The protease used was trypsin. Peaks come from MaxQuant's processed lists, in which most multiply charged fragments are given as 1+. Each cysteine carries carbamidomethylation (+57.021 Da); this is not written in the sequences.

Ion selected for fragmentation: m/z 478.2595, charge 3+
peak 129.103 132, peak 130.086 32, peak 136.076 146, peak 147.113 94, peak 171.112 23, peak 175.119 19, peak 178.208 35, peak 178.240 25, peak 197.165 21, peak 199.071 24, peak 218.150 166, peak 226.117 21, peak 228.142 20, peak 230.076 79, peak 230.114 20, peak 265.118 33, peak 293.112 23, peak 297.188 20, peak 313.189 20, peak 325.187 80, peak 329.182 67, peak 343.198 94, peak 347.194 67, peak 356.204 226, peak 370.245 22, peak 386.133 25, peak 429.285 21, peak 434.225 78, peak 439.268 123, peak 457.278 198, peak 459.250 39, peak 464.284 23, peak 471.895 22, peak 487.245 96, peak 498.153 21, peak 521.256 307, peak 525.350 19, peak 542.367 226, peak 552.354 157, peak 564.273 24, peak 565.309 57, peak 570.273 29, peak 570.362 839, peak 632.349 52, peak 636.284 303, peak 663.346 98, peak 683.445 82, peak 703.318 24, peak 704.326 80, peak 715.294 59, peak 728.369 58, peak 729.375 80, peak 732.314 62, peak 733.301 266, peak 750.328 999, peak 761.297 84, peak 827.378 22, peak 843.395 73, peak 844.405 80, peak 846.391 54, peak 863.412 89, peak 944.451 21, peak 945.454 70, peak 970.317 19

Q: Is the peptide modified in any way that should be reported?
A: No modifications to list.

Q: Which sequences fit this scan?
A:
* KVAASLINDSSEAK (0.99)

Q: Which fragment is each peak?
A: 750.328 = y7 | 570.362 = b6 | 521.256 = y5 | 636.284 = y6 | 733.301 = y7-17 | 542.367 = a6 | 457.278 = b5 | 218.150 = y2 | 552.354 = b6-18 | 129.103 = y1-18 | 439.268 = b5-18 | 147.113 = y1 | 343.198 = int AASL | 863.412 = y8 | 683.445 = b7 | 230.076 = int ND | 434.225 = y4 | 329.182 = y3-18 | 347.194 = y3 | 732.314 = y7-18 | 846.391 = y8-17 | 130.086 = y1-17 | 171.112 = int VA | 370.245 = b4 | 429.285 = a5 | 230.114 = int AAS

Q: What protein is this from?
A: Leukotriene A-4 hydrolase isoform X1 (LOC113504874, A0A7E5WQX7, Trichoplusia ni), residues 364 to 377.